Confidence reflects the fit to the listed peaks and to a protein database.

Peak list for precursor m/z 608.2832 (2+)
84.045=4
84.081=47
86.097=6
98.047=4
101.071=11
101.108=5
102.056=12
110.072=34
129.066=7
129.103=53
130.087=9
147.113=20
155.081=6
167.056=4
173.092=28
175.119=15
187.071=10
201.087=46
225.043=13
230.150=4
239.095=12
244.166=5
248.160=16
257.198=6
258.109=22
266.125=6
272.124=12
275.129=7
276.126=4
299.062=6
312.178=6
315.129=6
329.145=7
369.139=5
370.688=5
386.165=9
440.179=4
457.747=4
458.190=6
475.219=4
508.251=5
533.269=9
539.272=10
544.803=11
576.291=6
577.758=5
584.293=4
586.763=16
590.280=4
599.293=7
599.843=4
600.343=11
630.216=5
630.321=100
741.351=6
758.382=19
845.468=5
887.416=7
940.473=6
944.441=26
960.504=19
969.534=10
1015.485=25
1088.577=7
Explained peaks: 175.119 [y1 +R]; 533.269 [y5]; 630.321 [y6 +P]; 758.382 [y7 +Q]; 887.416 [y8 +E]; 944.441 [y9 +G]; 1015.485 [y10 +A]; 508.251 [y10^2]; 201.087 [b2 +AE]; 272.124 [b3 +A]; 329.145 [b4 +G]; 458.190 [b5 +E]; 741.351 [y7-NH3]; 370.688 [y7-H2O^2]; 440.179 [b5-H2O]; 173.092 [a2]; 258.109 [int EAG]; 315.129 [int GEQ]; 386.165 [int AGEQ]; 84.045 [E-H2O immonium]; 101.071 [Q immonium]; 102.056 [E immonium]
Peptide call: AEAGEQPGTAER
Confidence: confident
Chemical formula: C48H78N16O21 | Precursor error: -0.7 ppm | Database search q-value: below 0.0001 | From protein: Ribosomal RNA processing protein 1 homolog A (RRP1, P56182) | Neutral mass: 1214.552 Da

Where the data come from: Species in the dataset: Homo sapiens and Mus musculus. Proteolysis was carried out with trypsin. Measurements were performed with Q Exactive as the instrument.